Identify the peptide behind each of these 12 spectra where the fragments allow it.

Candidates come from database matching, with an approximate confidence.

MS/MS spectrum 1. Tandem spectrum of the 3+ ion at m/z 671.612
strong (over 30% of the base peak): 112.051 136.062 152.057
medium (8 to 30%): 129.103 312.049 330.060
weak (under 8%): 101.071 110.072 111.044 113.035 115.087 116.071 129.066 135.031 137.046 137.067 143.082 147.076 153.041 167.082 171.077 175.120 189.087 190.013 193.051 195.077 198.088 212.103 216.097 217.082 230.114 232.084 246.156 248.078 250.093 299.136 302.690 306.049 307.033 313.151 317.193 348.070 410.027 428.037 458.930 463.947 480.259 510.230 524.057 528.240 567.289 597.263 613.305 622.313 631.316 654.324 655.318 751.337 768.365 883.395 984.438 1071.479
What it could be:
#1 AASTSQS(ph)TQSTDNSSYAAR (doubtful, 25%)
#2 AASTS(ph)QSTQSTDNSSYAAR (doubtful, 20%)
#3 AAST(ph)SQSTQSTDNSSYAAR (doubtful, 15%)
#4 AASTSQST(ph)QSTDNSSYAAR (doubtful, 15%)
Fragment ions, taking the likeliest candidate:
y1: 175.120
y2: 246.156
y3: 317.193
y4: 480.259
y5: 567.289
y6: 654.324
y7: 768.365
y8: 883.395
y9: 984.438
y10: 1071.479
b2: 143.082
b3: 230.114
y7-NH3: 751.337
b3-H2O: 212.103
b4-H2O: 313.151
b6-H2O: 528.240
a2: 115.087
immonium Q: 101.071

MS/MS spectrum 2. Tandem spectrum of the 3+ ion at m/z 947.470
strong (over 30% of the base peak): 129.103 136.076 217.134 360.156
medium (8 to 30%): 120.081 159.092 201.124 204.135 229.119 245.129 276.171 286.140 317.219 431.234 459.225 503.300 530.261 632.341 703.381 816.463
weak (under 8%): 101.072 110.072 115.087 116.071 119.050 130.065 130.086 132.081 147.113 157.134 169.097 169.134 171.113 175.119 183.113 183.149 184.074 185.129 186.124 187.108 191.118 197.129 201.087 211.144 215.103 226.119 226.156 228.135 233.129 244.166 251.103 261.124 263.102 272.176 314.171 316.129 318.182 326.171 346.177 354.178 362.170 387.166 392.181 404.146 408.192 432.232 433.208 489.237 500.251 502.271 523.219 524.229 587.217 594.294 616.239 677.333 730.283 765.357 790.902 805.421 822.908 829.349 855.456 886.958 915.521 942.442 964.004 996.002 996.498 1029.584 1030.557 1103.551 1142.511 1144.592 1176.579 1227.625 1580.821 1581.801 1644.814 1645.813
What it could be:
#1 LDYPFDVAFKPQQM(ox)DNVLAEWLGK (confident, 99%)
Share of listed intensity explained: 83%
Bond coverage: 16 of 23
Taxon: Neurospora crassa
Fragment ions:
y1: 147.113
y2: 204.135
y3: 317.219
y4: 503.300
y5: 632.341
y6: 703.381
y7: 816.463
y8: 915.521
y9: 1029.584
y10: 1144.592
y14: 1644.814
y14++: 822.908
y15++: 886.958
y17++: 996.002
y20++: 1176.579
b2: 229.119
b3: 392.181
b4: 489.237
y1-H2O: 129.103
y1-NH3: 130.086
y2-H2O: 186.124
y2-NH3: 187.108
y17-CH4SO++: 964.004
a2: 201.124
internal LA-CO: 157.134
internal VA: 171.113
internal LA: 185.129
internal AE: 201.087
internal DV: 215.103
internal PF-CO: 217.134
internal PQ: 226.119
internal KP: 226.156
internal YP-CO: 233.129
internal PF: 245.129
internal YP: 261.124
internal FD: 263.102
internal FK: 276.171
internal DVA: 286.140
internal LAE: 314.171
internal EW: 316.129
internal VAF: 318.182
internal PQQ: 354.178
internal PFD: 360.156
internal FDV: 362.170
internal AEW: 387.166
internal YPF: 408.192
internal FDVA: 433.208
internal PFDV: 459.225
internal LAEW: 500.251
internal DYPF: 523.219
internal PFDVA: 530.261
internal PQQM(ox)D: 616.239
internal PFDVAF: 677.333
internal PQQM(ox)DN: 730.283
immonium Q: 101.072
immonium F: 120.081
immonium Y: 136.076
immonium W: 159.092
y17++ 13C: 996.498
y14 13C: 1645.813

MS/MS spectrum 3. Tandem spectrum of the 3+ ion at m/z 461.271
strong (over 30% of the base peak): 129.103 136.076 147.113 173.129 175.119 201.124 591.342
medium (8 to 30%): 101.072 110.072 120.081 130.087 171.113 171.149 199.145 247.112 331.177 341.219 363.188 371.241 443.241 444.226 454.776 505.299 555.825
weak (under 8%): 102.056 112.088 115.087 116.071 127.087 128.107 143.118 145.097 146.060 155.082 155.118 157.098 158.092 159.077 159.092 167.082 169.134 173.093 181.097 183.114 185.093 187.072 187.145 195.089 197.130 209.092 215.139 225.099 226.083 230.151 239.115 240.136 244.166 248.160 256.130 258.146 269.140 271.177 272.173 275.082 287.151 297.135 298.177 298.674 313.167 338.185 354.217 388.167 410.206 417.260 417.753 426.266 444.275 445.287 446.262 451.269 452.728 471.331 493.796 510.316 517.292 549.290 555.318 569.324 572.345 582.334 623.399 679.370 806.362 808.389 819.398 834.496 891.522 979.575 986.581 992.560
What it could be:
#1 TVATTGPNLRPVR (confident, 99%)
Share of listed intensity explained: 35%
Bond coverage: 7 of 12
Taxon: Neurospora crassa
Fragment ions:
y1: 175.119
y3: 371.241
y7++: 426.266
y8++: 454.776
y9++: 505.299
y10++: 555.825
y11++: 591.342
b2: 201.124
y1-NH3: 158.092
y3-NH3: 354.217
y4-NH3: 510.316
y5-NH3: 623.399
y7-NH3: 834.496
y7-NH3++: 417.753
y8-NH3: 891.522
y8-NH3++: 446.262
y9-NH3: 992.560
y11-H2O++: 582.334
b2-H2O: 183.114
a2: 173.129
a3: 244.166
internal TGP: 256.130
immonium R-NH3: 112.088

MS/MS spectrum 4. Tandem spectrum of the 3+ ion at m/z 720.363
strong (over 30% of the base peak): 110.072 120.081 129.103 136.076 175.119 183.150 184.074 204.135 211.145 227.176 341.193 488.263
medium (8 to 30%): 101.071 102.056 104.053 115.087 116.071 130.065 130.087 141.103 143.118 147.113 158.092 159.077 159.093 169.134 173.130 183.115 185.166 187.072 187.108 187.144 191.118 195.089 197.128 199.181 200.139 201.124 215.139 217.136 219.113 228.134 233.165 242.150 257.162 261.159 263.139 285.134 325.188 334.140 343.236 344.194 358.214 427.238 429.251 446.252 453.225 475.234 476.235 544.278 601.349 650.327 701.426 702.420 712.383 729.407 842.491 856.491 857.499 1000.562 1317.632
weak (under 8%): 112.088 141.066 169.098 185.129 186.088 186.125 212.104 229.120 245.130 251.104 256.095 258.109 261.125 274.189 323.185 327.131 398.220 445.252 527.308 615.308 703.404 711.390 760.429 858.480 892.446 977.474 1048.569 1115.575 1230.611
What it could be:
#1 GGLPLFADASDDGTLQIFHGK (confident, 99%)
Share of listed intensity explained: 36%
Bond coverage: 12 of 20
Taxon: Neurospora crassa
Fragment ions:
y1: 147.113
y2: 204.135
y3: 341.193
y4: 488.263
y5: 601.349
y6: 729.407
y7: 842.491
y9: 1000.562
y10: 1115.575
y11: 1230.611
b3: 228.134
b4: 325.188
y1-H2O: 129.103
y1-NH3: 130.087
y2-H2O: 186.125
y2-NH3: 187.108
y3-H2O: 323.185
y6-NH3: 712.383
y12-H2O++: 650.327
a3: 200.139
internal ADA: 258.109
internal FAD: 334.140
internal PLF: 358.214
internal IFH: 398.220
internal PLFA: 429.251
internal PLFAD: 544.278
immonium Q: 101.071
immonium H: 110.072
immonium F: 120.081

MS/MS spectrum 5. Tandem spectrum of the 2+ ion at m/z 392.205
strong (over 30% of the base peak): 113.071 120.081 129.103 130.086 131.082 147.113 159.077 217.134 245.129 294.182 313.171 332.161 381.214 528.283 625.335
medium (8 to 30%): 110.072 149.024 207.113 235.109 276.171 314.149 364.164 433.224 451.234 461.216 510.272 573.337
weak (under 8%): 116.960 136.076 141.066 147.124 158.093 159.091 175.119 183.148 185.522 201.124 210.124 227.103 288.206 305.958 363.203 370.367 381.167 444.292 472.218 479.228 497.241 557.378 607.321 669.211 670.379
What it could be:
#1 GTPFSFK (confident, 99%)
Share of listed intensity explained: 83%
Bond coverage: 5 of 6
Taxon: Neurospora crassa
Fragment ions:
y1: 147.113
y2: 294.182
y3: 381.214
y4: 528.283
y5: 625.335
y5++: 313.171
b2: 159.077
y1-H2O: 129.103
y1-NH3: 130.086
y2-H2O: 276.171
y3-H2O: 363.203
y4-H2O: 510.272
y5-H2O: 607.321
b2-H2O: 141.066
b5-H2O: 472.218
a2: 131.082
internal FS-CO: 207.113
internal PF-CO: 217.134
internal FS: 235.109
internal PF: 245.129
internal PFS-H2O: 314.149
internal PFS: 332.161
internal PFSF: 479.228
immonium F: 120.081

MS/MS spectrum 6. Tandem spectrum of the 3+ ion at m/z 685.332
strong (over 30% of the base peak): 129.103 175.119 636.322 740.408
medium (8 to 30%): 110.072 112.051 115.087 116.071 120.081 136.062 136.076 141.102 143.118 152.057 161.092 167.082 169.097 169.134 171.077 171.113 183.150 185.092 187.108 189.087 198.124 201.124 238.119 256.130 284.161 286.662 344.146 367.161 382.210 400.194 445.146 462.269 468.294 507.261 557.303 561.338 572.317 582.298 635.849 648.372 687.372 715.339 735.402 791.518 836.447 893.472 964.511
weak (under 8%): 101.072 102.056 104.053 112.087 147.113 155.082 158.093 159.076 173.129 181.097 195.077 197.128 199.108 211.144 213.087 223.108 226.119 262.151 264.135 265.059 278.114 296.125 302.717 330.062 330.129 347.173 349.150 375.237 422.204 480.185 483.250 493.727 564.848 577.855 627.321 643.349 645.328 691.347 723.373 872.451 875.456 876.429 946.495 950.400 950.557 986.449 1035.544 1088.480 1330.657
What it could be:
#1 TSLPSAPS(ph)PTAAGTSSVSLSR (fairly confident, 90%)
Share of listed intensity explained: 26%
Bond coverage: 13 of 20
Taxon: Neurospora crassa
Fragment ions:
y1: 175.119
y2: 262.151
y3: 375.237
y4: 462.269
y5: 561.338
y6: 648.372
y7: 735.402
y8: 836.447
y9: 893.472
y10: 964.511
y11: 1035.544
b2: 189.087
b6: 557.303
y1-NH3: 158.093
y9-H2O: 875.456
y10-H2O: 946.495
b2-H2O: 171.077
b3-H2O: 284.161
b8-H3PO4: 723.373
a2: 161.092
internal PSA-H2O: 238.119
internal PSA: 256.130
immonium R-NH3: 112.087

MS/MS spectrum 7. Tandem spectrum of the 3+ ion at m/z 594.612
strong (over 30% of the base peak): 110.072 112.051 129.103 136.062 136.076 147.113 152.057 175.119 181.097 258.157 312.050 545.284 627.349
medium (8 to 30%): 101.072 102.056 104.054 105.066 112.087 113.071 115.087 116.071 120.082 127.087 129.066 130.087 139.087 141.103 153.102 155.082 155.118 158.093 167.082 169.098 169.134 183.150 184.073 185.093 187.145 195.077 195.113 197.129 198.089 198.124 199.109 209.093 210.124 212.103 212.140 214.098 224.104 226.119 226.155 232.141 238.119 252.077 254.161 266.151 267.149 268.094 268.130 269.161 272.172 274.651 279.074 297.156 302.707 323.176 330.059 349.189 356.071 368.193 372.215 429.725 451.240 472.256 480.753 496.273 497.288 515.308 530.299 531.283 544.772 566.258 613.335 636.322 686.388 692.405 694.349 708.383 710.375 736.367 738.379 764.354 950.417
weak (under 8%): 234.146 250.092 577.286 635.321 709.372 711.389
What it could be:
#1 S(ph)QSKANLDDIDPSRR (leaning, 75%)
#2 SQS(ph)KANLDDIDPSRR (doubtful, 10%)
Taxon: Neurospora crassa
Fragment ions, taking the likeliest candidate:
y1: 175.119
y4: 515.308
y4++: 258.157
y6++: 372.215
y7++: 429.725
y11++: 636.322
y1-NH3: 158.093
y4-H2O: 497.288
b2-H3PO4: 198.089
b7-H3PO4: 711.389
immonium Q: 101.072
immonium R-NH3: 112.087

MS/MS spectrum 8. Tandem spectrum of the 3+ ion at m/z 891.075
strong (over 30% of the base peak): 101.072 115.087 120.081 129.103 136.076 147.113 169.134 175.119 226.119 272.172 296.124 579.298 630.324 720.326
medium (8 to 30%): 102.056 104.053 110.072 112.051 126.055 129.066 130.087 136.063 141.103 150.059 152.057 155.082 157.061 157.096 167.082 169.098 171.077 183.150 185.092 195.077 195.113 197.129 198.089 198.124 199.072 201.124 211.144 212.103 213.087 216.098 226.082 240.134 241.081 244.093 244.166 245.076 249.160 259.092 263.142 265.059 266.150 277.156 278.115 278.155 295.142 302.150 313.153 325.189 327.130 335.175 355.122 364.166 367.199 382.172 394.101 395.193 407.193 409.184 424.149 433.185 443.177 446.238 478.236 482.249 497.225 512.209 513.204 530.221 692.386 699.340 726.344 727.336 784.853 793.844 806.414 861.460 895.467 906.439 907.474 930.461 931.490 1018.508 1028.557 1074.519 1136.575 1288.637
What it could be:
#1 QSSSSAPVPQSS(ph)PSQTQTNLPFGMK (doubtful, 30%)
#2 QSSSS(ph)APVPQSSPSQTQTNLPFGMK (doubtful, 20%)
#3 QSSSSAPVPQS(ph)SPSQTQTNLPFGMK (doubtful, 10%)
#4 QSSSSAPVPQSSPS(ph)QTQTNLPFGMK (doubtful, 10%)
Fragment ions, taking the likeliest candidate:
y1: 147.113
y2: 278.155
y3: 335.175
y4: 482.249
y5: 579.298
y6: 692.386
y7: 806.414
y8: 907.474
y10: 1136.575
b2: 216.098
y1-H2O: 129.103
y1-NH3: 130.087
y9-NH3: 1018.508
b2-H2O: 198.089
b2-NH3: 199.072
b6-H2O: 530.221
b8-H2O: 726.344
b8-NH3: 727.336
a1: 101.072
internal PQS-H2O: 295.142
internal PFG: 302.150
internal PQS: 313.153
internal VPQ: 325.189
immonium M: 104.053
immonium F: 120.081

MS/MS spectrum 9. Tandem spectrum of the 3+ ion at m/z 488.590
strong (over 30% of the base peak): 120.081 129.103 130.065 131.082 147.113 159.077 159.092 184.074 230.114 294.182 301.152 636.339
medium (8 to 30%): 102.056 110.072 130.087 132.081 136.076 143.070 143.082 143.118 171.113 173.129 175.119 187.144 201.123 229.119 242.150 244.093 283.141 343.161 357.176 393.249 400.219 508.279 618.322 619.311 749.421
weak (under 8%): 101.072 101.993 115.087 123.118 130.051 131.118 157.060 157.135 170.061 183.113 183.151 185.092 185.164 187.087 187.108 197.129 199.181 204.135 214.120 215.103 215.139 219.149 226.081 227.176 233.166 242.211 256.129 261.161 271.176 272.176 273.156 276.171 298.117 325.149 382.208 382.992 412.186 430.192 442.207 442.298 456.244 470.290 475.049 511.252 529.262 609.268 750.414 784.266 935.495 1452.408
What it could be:
#1 SAAAVEWLQDVFK (confident, 99%)
Share of listed intensity explained: 71%
Bond coverage: 11 of 12
Taxon: Neurospora crassa
Fragment ions:
y1: 147.113
y2: 294.182
y3: 393.249
y3++: 197.129
y4: 508.279
y5: 636.339
y6: 749.421
y7: 935.495
b2: 159.077
b3: 230.114
b4: 301.152
b5: 400.219
b6: 529.262
y1-H2O: 129.103
y1-NH3: 130.087
y2-H2O: 276.171
y5-H2O: 618.322
y5-NH3: 619.311
b4-H2O: 283.141
b5-H2O: 382.208
b6-H2O: 511.252
a2: 131.082
a4: 273.156
internal AA-CO: 115.087
internal AA: 143.082
internal AV-CO: 143.118
internal AV: 171.113
internal DV-CO: 187.108
internal VE-CO: 201.123
internal AAA: 214.120
internal DV: 215.103
internal VE: 229.119
internal LQ: 242.150
internal QD: 244.093
internal QDV: 343.161
internal LQD: 357.176
internal LQDV: 456.244
immonium Q: 101.072
immonium E: 102.056
immonium F: 120.081
immonium W: 159.092

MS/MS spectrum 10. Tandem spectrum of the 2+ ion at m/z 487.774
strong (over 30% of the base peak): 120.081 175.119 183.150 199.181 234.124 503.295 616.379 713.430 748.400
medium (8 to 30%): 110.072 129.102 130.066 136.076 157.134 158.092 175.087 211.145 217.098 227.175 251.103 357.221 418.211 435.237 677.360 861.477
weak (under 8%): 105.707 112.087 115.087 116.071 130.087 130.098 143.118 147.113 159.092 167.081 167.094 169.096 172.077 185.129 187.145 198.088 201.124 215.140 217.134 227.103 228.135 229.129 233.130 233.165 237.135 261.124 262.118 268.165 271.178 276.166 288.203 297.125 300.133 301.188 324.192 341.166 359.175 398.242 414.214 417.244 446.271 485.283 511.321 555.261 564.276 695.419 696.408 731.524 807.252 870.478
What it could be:
#1 NFPIGSALR (confident, 99%)
Share of listed intensity explained: 59%
Bond coverage: 6 of 8
Taxon: Neurospora crassa
Fragment ions:
y1: 175.119
y2: 288.203
y4: 446.271
y5: 503.295
y6: 616.379
y7: 713.430
y7++: 357.221
b2: 262.118
b3: 359.175
y1-NH3: 158.092
y2-NH3: 271.178
y5-H2O: 485.283
y7-H2O: 695.419
y7-NH3: 696.408
b3-H2O: 341.166
a2: 234.124
internal AL-CO: 157.134
internal PI-CO: 183.150
internal AL: 185.129
internal PI: 211.145
internal PIG: 268.165
immonium R-NH3: 112.087
immonium F: 120.081

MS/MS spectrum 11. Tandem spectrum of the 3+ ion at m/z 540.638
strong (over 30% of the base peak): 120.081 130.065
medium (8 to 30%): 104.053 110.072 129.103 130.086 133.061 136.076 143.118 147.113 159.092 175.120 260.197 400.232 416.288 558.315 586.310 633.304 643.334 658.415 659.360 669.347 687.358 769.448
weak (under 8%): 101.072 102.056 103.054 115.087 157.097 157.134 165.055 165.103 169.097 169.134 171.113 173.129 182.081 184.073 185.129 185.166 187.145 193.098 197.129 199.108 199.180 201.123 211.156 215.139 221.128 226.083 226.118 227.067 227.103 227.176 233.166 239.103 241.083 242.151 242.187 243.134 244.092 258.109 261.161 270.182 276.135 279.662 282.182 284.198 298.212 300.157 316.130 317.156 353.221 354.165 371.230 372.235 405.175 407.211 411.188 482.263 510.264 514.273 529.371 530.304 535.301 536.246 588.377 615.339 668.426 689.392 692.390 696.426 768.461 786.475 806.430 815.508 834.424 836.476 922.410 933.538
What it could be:
#1 RVSGWTFQEIGVLK (confident, 99%)
Share of listed intensity explained: 50%
Bond coverage: 9 of 13
Taxon: Neurospora crassa
Fragment ions:
y1: 147.113
y2: 260.197
y4: 416.288
y5: 529.371
y6: 658.415
y7: 786.475
y8: 933.538
b4: 400.232
b5: 586.310
b6: 687.358
b7: 834.424
y1-H2O: 129.103
y1-NH3: 130.086
y2-H2O: 242.187
y7-H2O: 768.461
y7-NH3: 769.448
b2-NH3++: 120.081
b6-H2O: 669.347
a4: 372.235
a5: 558.315
a6: 659.360
a7: 806.430
internal IGV: 270.182
internal EIG: 300.157
internal FQE: 405.175
immonium Q: 101.072
immonium E: 102.056
immonium W: 159.092

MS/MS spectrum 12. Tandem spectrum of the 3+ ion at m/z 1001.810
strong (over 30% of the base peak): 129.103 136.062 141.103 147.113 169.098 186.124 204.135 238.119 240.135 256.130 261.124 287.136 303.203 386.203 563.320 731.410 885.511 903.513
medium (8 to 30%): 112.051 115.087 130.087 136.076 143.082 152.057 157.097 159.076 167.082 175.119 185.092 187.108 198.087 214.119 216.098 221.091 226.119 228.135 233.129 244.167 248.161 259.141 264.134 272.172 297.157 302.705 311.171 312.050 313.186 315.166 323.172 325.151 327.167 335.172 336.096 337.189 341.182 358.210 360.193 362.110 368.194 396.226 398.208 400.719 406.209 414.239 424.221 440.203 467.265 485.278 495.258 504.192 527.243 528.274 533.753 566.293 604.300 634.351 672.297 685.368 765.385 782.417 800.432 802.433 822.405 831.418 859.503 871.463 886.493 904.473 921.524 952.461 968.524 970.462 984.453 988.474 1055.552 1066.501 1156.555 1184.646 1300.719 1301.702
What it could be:
#1 ASGAVVGSGTNSPAPASPAAAESPAS(ph)PAPYVGK (confident, 99%)
Share of listed intensity explained: 56%
Bond coverage: 14 of 32
Taxon: Neurospora crassa
Fragment ions:
y1: 147.113
y2: 204.135
y3: 303.203
y5: 563.320
y6: 634.351
y7: 731.410
y10: 1066.501
y10++: 533.753
b2: 159.076
b3: 216.098
b4: 287.136
b5: 386.203
b6: 485.278
b12: 988.474
b14: 1156.555
y1-H2O: 129.103
y1-NH3: 130.087
y2-H2O: 186.124
y2-NH3: 187.108
y8-H3PO4: 800.432
y8-H3PO4++: 400.719
y9-H3PO4: 871.463
y10-H3PO4: 968.524
y11-H3PO4: 1055.552
y11-H3PO4++: 528.274
b3-H2O: 198.087
b5-H2O: 368.194
b6-H2O: 467.265
b12-H2O: 970.462
a4: 259.141
a5: 358.210
internal AAA: 214.119
internal GAV: 228.135
internal SPA-H2O: 238.119
internal APA: 240.135
internal SPA: 256.130
internal PAAA: 311.171
internal SGAV: 315.166
internal APAS: 327.167
internal PAS(ph): 336.096
internal PAPA: 337.189
internal PYV: 360.193
internal PAPAS: 424.221
internal PASPAA: 495.258
internal PAAAES: 527.243
immonium Y: 136.076

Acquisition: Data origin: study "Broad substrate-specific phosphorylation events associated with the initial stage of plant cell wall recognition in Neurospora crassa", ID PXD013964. This one is from Neurospora crassa. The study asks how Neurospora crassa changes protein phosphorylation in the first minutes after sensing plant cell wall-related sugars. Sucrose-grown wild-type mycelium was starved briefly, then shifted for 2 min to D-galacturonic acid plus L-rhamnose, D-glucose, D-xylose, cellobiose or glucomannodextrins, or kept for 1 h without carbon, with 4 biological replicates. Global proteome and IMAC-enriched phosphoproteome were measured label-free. Protease used: trypsin. Acquisition was done on Q Exactive.